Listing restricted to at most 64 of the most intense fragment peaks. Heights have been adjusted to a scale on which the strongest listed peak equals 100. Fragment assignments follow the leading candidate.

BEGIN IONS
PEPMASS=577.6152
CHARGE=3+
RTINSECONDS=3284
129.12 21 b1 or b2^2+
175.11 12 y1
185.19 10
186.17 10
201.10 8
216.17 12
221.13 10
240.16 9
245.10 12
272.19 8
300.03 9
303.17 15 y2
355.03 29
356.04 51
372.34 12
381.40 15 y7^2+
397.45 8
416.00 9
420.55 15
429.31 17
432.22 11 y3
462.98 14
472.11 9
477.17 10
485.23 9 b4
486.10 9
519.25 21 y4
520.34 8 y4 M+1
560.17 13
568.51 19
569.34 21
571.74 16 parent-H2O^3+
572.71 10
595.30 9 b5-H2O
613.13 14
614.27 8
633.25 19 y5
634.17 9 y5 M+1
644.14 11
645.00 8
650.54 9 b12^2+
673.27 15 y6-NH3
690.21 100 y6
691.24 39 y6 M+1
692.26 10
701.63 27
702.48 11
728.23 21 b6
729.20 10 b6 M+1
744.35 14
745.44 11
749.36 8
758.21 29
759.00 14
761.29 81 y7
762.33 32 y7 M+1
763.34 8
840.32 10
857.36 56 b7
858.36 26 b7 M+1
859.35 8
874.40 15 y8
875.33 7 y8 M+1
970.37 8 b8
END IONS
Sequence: (cam)-AKDLQDELAGNSEQR - 50% or AK(cam)DLQDELAGNSEQR - 20% or other - 30%
These differ only in where the modification sits.
Observed mass: 1729.824 Da

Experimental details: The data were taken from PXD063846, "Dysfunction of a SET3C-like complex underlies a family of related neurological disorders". The sample was sourced from Mus musculus. Recorded for this sample: material: cells; treatment: bait: wild-type EGFP-ANKRD11. Protease: trypsin. Ions fragmented via HCD. Fragment m/z values are accurate only to about 0.5.